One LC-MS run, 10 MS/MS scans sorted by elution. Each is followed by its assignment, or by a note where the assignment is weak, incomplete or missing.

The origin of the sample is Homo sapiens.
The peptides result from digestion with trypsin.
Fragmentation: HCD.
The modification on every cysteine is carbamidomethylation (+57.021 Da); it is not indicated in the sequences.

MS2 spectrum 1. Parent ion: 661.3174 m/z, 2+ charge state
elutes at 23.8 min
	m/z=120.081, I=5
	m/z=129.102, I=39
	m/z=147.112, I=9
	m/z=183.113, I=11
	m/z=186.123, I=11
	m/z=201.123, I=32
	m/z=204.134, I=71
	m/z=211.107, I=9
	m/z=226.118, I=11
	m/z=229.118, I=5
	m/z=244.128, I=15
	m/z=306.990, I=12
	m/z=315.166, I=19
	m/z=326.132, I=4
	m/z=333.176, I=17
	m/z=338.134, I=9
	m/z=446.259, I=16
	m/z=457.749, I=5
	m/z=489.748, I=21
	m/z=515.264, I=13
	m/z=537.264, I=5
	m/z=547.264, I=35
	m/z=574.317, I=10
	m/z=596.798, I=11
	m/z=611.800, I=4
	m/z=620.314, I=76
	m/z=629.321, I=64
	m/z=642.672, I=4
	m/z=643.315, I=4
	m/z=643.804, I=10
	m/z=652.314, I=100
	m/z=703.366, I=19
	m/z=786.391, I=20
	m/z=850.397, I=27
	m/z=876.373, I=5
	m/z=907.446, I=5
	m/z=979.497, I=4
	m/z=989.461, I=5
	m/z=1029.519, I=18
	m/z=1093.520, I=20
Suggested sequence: EVDKM(ox)EQLEGK (confidence 99%)
Modifications: oxidation on M5
Peak annotations: 129.102: y1-H2O, 147.112: y1, 186.123: y2-H2O, 201.123: a2, 204.134: y2, 211.107: b2-H2O, 229.118: b2, 244.128: internal-DK, 315.166: y3-H2O, 326.132: b3-H2O, 333.176: y3, 446.259: y4, 457.749: y8-CH4SO²⁺, 489.748: y8²⁺, 515.264: y9-CH4SO²⁺, 547.264: y9²⁺, 574.317: y5, 596.798: y10²⁺, 629.321: p-CH4SO²⁺, 652.314: p-H2O²⁺, 703.366: y6, 850.397: y7, 876.373: b7, 989.461: b8, 1029.519: y9-CH4SO, 1093.520: y9

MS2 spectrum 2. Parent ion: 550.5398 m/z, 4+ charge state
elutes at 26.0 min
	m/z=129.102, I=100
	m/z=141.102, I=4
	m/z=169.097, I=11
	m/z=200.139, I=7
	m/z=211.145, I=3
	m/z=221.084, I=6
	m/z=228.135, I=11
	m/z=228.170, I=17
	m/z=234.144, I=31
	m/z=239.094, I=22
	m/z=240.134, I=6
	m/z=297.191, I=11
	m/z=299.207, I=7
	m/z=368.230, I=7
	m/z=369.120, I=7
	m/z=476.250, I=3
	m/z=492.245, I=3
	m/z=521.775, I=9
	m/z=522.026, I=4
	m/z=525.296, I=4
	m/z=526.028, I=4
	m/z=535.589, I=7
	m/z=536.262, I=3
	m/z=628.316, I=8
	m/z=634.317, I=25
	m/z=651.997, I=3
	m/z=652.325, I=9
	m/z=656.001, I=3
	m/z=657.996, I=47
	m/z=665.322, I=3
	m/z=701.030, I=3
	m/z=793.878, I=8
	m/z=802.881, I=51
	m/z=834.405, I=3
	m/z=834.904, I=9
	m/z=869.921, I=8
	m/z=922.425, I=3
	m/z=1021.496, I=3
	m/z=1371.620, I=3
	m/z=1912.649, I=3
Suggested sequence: VKAPAKPGDEGKVEQGMKDSK (confidence 90%)
Modifications: none
Peak annotations: 129.102: y1-H2O, 141.102: b3-H2O²⁺, 169.097: internal-AP, 200.139: internal-KA, 211.145: b2-NH3, 228.170: b2, 234.144: y2, 240.134: internal-APA, 297.191: internal-KAP, 299.207: b3, 368.230: internal-KAPA, 535.589: y15³⁺, 634.317: y18³⁺, 656.001: b19³⁺, 657.996: y19³⁺, 665.322: y6, 793.878: y15-H2O²⁺, 802.881: y15²⁺, 922.425: y8, 1021.496: y9

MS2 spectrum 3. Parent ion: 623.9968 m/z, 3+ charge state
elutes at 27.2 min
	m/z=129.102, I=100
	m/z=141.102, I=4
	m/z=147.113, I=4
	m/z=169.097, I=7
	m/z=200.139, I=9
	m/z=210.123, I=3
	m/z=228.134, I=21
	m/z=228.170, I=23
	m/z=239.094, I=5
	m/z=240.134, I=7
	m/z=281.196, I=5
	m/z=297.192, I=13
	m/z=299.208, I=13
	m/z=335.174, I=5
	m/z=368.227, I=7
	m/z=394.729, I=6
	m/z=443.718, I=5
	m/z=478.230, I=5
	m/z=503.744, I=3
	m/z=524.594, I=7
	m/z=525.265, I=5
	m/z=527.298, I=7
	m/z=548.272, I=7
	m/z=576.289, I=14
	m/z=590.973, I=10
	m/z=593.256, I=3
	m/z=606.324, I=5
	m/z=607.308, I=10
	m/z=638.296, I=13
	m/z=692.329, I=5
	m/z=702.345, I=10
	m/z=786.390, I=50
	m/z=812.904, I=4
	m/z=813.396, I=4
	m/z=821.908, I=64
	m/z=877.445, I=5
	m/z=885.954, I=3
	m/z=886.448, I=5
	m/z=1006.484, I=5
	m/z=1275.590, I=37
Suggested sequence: VKAPAKPGDEGKVEQ(deam)GMK (confidence 99%)
Modifications: deamidation on Q15
Peak annotations: 129.102: y1-H2O, 141.102: b3-H2O²⁺, 147.113: y1, 169.097: internal-AP, 200.139: internal-KA, 228.170: b2, 240.134: internal-APA, 281.196: b3-H2O, 297.192: internal-KAP, 299.208: b3, 335.174: y3, 368.227: internal-KAPA, 503.744: y9²⁺, 524.594: y15³⁺, 548.272: y16³⁺, 590.973: y17³⁺, 593.256: y5, 638.296: y12²⁺, 692.329: y6, 702.345: y13²⁺, 786.390: y15²⁺, 812.904: y16-H2O²⁺, 813.396: y16-NH3²⁺, 821.908: y16²⁺, 877.445: y8, 885.954: y17²⁺, 886.448: y17²⁺ 13C, 1006.484: y9, 1275.590: y12

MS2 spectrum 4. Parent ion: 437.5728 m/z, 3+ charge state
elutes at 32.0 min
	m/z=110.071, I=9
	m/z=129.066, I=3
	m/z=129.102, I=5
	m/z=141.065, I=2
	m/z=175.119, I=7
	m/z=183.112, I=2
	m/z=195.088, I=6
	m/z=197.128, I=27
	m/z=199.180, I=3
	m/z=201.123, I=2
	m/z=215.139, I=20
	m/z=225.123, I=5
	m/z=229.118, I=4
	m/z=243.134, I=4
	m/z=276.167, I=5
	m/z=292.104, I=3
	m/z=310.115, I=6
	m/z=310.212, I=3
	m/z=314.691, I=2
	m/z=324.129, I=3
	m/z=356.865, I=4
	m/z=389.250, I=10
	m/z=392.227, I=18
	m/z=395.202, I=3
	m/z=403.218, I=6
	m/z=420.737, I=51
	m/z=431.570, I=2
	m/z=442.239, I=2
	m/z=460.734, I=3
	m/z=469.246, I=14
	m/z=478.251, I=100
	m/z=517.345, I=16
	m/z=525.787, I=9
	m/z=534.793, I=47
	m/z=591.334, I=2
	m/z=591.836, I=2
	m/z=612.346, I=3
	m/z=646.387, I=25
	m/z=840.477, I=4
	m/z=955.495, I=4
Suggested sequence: ELIDGHEKLTR (confidence 99%)
Modifications: none
Peak annotations: 110.071: imm(H), 175.119: y1, 195.088: internal-GH, 201.123: internal-ID-CO, 215.139: a2, 225.123: b2-H2O, 229.118: internal-ID, 243.134: b2, 276.167: y2, 310.115: internal-DGH, 314.691: y5-H2O²⁺, 324.129: internal-GHE, 356.865: y9³⁺, 389.250: y3, 392.227: y6²⁺, 395.202: internal-HEK, 420.737: y7²⁺, 431.570: p-H2O³⁺, 469.246: y8-H2O²⁺, 478.251: y8²⁺, 517.345: y4, 525.787: y9-H2O²⁺, 534.793: y9²⁺, 591.334: y10²⁺, 591.836: y10²⁺ 13C, 646.387: y5, 955.495: y8

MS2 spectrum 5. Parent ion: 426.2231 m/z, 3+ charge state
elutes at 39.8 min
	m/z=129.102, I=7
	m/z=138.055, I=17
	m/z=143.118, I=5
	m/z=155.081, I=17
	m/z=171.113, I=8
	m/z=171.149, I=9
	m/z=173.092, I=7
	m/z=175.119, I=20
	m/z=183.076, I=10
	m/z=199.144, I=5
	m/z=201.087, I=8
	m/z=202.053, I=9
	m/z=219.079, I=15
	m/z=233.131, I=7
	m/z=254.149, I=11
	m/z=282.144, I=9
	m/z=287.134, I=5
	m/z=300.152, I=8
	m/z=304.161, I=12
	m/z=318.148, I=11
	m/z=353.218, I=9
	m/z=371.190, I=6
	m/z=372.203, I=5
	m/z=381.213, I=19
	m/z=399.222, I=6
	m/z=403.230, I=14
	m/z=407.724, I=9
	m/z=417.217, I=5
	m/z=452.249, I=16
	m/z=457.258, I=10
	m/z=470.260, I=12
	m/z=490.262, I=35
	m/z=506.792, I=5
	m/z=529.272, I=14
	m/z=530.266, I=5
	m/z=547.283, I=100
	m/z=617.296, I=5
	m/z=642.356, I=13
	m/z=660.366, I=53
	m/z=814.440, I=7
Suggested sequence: EAVVAM(ox)IGSVER (confidence 99%)
Modifications: oxidation on M6
Peak annotations: 143.118: internal-AV-CO, 171.113: internal-AV, 171.149: internal-VV-CO, 173.092: a2, 175.119: y1, 183.076: b2-H2O, 199.144: internal-VV, 201.087: b2, 219.079: internal-AM(ox), 282.144: b3-H2O, 287.134: y2-NH3, 300.152: b3, 304.161: y2, 318.148: internal-VAM(ox), 381.213: b4-H2O, 399.222: b4, 403.230: y3, 417.217: internal-VVAM(ox), 452.249: b5-H2O, 470.260: b5, 490.262: y4, 529.272: y5-H2O, 547.283: y5, 617.296: b6, 642.356: y6-H2O, 660.366: y6, 814.440: y8-CH4SO

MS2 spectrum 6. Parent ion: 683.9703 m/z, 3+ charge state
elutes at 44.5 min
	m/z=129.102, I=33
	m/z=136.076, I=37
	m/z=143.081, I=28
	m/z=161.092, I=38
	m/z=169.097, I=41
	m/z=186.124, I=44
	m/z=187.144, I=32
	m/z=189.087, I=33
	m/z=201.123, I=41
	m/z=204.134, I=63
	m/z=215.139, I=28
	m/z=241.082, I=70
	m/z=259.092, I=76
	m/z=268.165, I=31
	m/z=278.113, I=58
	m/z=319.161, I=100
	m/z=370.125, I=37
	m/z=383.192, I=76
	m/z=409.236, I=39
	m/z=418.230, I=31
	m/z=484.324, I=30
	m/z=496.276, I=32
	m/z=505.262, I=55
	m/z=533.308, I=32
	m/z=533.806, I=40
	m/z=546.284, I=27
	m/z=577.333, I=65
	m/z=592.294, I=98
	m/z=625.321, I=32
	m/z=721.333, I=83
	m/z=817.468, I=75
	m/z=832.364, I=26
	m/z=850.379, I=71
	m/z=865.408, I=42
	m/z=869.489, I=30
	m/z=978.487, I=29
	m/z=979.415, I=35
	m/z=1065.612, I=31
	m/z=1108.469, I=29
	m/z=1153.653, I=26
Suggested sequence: TSPAVDLEEEEEESSVDGK (confidence 99%)
Modifications: none
Peak annotations: 129.102: y1-H2O, 161.092: a2, 186.124: y2-H2O, 189.087: b2, 204.134: y2, 268.165: internal-PAV, 319.161: y3, 383.192: internal-PAVD, 418.230: y4, 496.276: internal-PAVDL, 505.262: y5, 592.294: y6, 625.321: internal-PAVDLE, 721.333: y7, 832.364: y8-H2O, 850.379: y8, 979.415: y9, 1108.469: y10

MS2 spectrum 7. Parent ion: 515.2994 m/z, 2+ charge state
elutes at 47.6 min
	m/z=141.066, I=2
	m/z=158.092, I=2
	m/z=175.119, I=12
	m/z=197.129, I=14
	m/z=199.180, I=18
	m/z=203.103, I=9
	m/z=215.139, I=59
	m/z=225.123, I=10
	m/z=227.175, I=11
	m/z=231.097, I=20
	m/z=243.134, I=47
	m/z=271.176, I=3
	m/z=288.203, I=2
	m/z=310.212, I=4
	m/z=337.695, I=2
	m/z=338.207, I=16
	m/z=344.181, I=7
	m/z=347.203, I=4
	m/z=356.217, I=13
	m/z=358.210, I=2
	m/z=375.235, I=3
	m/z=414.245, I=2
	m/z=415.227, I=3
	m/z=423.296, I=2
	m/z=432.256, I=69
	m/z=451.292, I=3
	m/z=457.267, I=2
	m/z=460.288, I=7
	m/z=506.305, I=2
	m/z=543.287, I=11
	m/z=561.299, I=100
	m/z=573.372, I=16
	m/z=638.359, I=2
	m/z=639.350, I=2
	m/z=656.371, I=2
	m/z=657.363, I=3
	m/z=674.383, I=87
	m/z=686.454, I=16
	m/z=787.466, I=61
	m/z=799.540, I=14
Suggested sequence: Q(deam)LLLEGSLR (confidence 99%)
Modifications: deamidation on Q1
Peak annotations: 158.092: y1-NH3, 175.119: y1, 199.180: internal-LL-CO, 215.139: a2, 225.123: b2-H2O, 227.175: internal-LL, 243.134: b2, 271.176: y2-NH3, 288.203: y2, 337.695: y6²⁺, 338.207: b3-H2O, 356.217: b3, 358.210: y3-NH3, 375.235: y3, 414.245: y4-H2O, 415.227: y4-NH3, 432.256: y4, 451.292: b4-H2O, 543.287: y5-H2O, 561.299: y5, 656.371: y6-H2O, 657.363: y6-NH3, 674.383: y6, 787.466: y7

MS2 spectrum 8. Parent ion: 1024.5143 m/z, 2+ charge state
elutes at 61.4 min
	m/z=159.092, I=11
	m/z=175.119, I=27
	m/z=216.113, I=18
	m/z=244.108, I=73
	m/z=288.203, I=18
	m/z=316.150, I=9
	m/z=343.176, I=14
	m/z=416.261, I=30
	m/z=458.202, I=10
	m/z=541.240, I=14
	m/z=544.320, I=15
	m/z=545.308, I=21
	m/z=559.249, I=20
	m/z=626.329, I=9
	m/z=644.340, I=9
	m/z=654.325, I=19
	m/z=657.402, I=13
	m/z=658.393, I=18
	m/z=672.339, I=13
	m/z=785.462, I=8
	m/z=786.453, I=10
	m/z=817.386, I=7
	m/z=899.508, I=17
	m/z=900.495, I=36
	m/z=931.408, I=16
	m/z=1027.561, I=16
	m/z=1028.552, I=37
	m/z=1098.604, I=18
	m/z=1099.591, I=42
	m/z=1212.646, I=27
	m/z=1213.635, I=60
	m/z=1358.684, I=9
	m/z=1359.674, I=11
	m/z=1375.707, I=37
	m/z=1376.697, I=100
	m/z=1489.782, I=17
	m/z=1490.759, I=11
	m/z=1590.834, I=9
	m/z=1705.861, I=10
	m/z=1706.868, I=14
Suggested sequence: GWVDTIYNAQN(deam)QLQQLR (confidence 35%) or GWVDTIYNAQ(deam)NQLQQLR (confidence 30%) or GWVDTIYN(deam)AQNQLQQLR (confidence 15%) or GWVDTIYNAQNQ(deam)LQQLR (confidence 10%)
Localization is not certain.
Peak annotations, taking the likeliest candidate: 159.092: imm(W), 175.119: y1, 216.113: a2, 244.108: b2, 288.203: y2, 316.150: internal-VDT, 343.176: b3, 416.261: y3, 458.202: b4, 541.240: b5-H2O, 544.320: y4, 559.249: b5, 644.340: a6, 654.325: b6-H2O, 657.402: y5, 672.339: b6, 785.462: y6, 817.386: b7-H2O, 900.495: y7, 1028.552: y8, 1099.591: y9, 1213.635: y10, 1359.674: y11-NH3, 1376.697: y11, 1489.782: y12, 1590.834: y13, 1705.861: y14, 1706.868: y14 13C

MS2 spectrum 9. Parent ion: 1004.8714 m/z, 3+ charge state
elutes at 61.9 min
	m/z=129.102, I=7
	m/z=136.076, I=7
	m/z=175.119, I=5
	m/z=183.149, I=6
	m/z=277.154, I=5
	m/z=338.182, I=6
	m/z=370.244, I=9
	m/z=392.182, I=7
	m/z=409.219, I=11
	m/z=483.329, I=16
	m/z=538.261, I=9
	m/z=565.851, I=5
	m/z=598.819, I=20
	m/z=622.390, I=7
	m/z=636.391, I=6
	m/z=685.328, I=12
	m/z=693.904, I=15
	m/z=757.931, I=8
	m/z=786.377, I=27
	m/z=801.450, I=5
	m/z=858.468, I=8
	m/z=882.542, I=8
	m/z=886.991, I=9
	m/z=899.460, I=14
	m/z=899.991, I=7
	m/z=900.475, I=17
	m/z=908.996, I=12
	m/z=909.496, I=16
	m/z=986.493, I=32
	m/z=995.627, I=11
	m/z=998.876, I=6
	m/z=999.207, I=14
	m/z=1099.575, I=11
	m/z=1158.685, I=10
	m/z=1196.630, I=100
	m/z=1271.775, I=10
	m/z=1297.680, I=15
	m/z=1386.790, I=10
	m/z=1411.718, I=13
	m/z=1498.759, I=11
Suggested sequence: KGIALGKVDIYLDQSNTPLSLTFEAYR (confidence 99%)
Modifications: none
Peak annotations: 136.076: imm(Y), 175.119: y1, 277.154: internal-IY, 338.182: y2, 370.244: b4, 392.182: internal-DIY, 409.219: y3, 483.329: b5, 538.261: y4, 598.819: y10²⁺, 636.391: b12²⁺, 685.328: y5, 693.904: b13²⁺, 757.931: b14²⁺, 786.377: y6, 801.450: b15²⁺, 858.468: b16²⁺, 882.542: b9, 899.460: y7, 899.991: b17-H2O²⁺, 900.475: b17-NH3²⁺, 908.996: b17²⁺, 909.496: b17²⁺ 13C, 986.493: y8, 995.627: b10, 998.876: p-H2O³⁺, 999.207: p-NH3³⁺, 1099.575: y9, 1158.685: b11, 1196.630: y10, 1271.775: b12, 1297.680: y11, 1386.790: b13, 1411.718: y12, 1498.759: y13

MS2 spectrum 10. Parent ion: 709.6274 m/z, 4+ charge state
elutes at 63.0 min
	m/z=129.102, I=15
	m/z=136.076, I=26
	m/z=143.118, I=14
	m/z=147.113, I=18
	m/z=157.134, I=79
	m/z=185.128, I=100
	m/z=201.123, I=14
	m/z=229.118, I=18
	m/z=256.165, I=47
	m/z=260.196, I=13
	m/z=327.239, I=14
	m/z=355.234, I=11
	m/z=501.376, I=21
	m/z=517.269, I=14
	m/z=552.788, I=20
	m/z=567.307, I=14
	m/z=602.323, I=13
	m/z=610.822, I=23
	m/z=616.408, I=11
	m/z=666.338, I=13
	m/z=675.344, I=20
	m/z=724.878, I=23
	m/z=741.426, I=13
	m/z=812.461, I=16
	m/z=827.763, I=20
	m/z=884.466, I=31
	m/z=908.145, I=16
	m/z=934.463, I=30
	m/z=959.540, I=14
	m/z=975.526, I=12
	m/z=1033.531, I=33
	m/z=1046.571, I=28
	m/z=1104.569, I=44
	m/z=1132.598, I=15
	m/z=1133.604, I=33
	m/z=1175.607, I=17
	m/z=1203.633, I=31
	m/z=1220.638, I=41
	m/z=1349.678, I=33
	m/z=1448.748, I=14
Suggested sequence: LAAVVSRIDAYEVVESSSDEVDKLLK (confidence 99%)
Modifications: none
Peak annotations: 129.102: y1-H2O, 136.076: imm(Y), 147.113: y1, 157.134: a2, 185.128: b2, 201.123: internal-ID-CO, 229.118: internal-ID, 256.165: b3, 260.196: y2, 327.239: a4, 355.234: b4, 501.376: y4, 567.307: y10²⁺, 610.822: y11²⁺, 616.408: y5, 666.338: y12-H2O²⁺, 675.344: y12²⁺, 724.878: y13²⁺, 827.763: y22³⁺, 884.466: y24³⁺, 908.145: y25³⁺, 959.540: y8, 1046.571: y9, 1133.604: y10, 1220.638: y11, 1349.678: y12, 1448.748: y13